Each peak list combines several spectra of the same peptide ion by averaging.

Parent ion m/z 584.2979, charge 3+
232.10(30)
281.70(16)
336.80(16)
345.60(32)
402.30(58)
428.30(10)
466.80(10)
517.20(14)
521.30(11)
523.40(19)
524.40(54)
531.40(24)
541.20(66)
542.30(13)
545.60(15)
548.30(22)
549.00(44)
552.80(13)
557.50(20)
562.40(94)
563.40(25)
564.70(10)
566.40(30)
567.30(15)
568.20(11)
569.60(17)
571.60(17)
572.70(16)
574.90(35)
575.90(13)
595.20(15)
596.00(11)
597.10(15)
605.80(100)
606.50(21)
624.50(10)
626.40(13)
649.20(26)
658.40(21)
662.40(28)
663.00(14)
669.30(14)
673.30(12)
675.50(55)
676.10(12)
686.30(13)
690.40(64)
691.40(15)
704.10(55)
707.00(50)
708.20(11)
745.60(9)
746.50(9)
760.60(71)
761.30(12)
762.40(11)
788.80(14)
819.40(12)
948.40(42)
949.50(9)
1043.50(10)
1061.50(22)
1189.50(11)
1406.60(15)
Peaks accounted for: 232.10: y2 +GR | 402.30: y4 +GL | 562.40: y5 +C[Carbamidomethyl] | 281.70: y5^2 | 690.40: y6 +Q | 345.60: y6^2 | 466.80: y8^2 +EI | 524.40: y9^2 +D | 605.80: y10^2 +Y | 662.40: y11^2 +I | 428.30: b5 | 541.20: b6 +I | 819.40: b8 +YD | 948.40: b9 +E | 1061.50: b10 +I | 531.40: b10^2 | 1189.50: b11 +Q | 595.20: b11^2 | 675.50: b12^2 +C[Carbamidomethyl] | 1406.60: b13 +G | 704.10: b13^2 | 760.60: b14^2 +L | 673.30: y6-17 | 686.30: b7-18 | 1043.50: b10-18 | 788.80: b15^2 or y14-18^2 | 542.30: b6 isotope | 563.40: y5 isotope | 691.40: y6 isotope | 949.50: b9 isotope
Proposed sequence: VGASLIYDEIQC[Carbamidomethyl]GLGR
Probability: 0.99
Molecular formula: C75H123N21O25S | Share of listed intensity explained: 62% | Taxon: Schizosaccharomyces pombe

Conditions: Species of origin: Schizosaccharomyces pombe. Peptides were fragmented with CID. The fragment scans are low resolution (about ±0.5 m/z).